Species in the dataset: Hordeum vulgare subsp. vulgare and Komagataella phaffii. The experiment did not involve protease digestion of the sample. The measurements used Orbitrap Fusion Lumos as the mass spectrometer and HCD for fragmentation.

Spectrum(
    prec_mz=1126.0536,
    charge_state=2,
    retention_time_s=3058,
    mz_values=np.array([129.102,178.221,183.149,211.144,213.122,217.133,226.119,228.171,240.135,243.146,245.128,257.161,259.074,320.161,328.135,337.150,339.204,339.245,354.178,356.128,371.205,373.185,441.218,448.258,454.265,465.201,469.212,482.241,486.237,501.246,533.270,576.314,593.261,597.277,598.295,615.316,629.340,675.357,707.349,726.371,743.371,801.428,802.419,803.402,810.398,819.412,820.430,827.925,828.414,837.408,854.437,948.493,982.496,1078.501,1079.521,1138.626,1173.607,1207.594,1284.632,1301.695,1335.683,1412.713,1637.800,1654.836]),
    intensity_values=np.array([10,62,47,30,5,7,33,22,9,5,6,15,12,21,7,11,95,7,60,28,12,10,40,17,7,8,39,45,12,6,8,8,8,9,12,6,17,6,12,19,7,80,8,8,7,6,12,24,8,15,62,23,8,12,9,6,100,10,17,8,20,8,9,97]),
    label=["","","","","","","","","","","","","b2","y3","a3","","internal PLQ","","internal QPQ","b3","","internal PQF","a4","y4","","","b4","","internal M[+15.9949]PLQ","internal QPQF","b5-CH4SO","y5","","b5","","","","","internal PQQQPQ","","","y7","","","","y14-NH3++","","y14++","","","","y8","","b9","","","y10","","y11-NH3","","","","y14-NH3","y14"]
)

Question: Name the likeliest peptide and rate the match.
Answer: [-17.0265]-QM[+15.9949]PLQPQQQPQFPQQKPFG
Reliability: secure, 99%

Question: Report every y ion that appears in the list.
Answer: y3, y4, y5, y7, y8, y10 and y14.

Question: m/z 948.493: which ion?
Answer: The signal at m/z 948.493 is annotated y8: the last 8 residues (FPQQKPFG), charge 1+.

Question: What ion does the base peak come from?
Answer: Peak m/z 1173.607 -> y10: the last 10 residues (PQFPQQKPFG), charge 1+.